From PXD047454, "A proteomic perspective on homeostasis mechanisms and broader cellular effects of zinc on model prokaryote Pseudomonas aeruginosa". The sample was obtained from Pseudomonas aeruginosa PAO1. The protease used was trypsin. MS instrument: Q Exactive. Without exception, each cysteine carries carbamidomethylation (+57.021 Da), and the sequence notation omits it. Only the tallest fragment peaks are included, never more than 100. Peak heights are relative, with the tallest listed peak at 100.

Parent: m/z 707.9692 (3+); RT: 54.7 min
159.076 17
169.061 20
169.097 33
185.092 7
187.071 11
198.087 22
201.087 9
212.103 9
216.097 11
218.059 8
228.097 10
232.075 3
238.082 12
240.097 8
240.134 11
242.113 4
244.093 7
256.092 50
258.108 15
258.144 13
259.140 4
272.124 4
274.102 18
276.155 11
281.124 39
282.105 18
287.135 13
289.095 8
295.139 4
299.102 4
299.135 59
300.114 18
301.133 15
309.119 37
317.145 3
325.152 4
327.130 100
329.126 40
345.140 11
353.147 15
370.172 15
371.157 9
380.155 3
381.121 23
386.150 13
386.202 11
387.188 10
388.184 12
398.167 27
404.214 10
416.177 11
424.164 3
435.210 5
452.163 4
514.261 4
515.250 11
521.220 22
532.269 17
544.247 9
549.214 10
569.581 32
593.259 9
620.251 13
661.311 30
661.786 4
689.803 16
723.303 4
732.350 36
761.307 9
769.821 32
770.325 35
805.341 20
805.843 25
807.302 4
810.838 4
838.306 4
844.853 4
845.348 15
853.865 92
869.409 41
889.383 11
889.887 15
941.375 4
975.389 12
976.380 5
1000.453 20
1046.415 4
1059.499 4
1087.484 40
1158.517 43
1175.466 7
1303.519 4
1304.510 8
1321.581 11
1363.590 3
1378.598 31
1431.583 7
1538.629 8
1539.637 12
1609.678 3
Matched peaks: y2 276.155, y3 404.214, y4 532.269, y5 661.311, y6 732.350, y7 869.409, y7^2 435.210, y8 1000.453, y9 1087.484, y9^2 544.247, y10 1158.517, y11 1321.581, y12 1378.598, y12^2 689.803, y13 1538.629, y13^2 769.821, y14 1609.678, y14^2 805.341, y15^2 853.865, y16^2 889.383, b2 187.071, b3 274.102, b4 345.140, b5 416.177, y2-H2O 258.144, y3-H2O 386.202, y3-NH3 387.188, y4-H2O 514.261, y4-NH3 515.250, y13-NH3^2 761.307, y15-H2O^2 844.853, y15-NH3^2 845.348, b2-H2O 169.061, b3-H2O 256.092, b4-H2O 327.130, b5-H2O 398.167, a2 159.076, a4 317.145, a5 388.184, int AP 169.097, int GSA-H2O 198.087, int AE 201.087, int GSA 216.097, int CG 218.059, int AC 232.075, int EQ-H2O 240.097, int AAP 240.134, int EQ 258.108, int GSAA 287.135, int ACG 289.095, int PAC 329.126, int CGY 381.121, int PACG 386.150, int PACGY 549.214, int PACGYA 620.251, y13^2 M+1 770.325, y14^2 M+1 805.843, y16^2 M+1 889.887, y13 M+1 1539.637
Best match: EGSAAPACGYASMHAEQQEK [near certain, 99%]
Modified residues: only the fixed ones | Elemental formula: C86H132N26O33S2 | Calculated monoisotopic mass: 2120.8892 Da | From protein: 2-oxoglutarate dehydrogenase E1 component (sucA, Q9I3D3) | Position in protein: 916-935 | Order taken from the database: E1-G2, E19-K20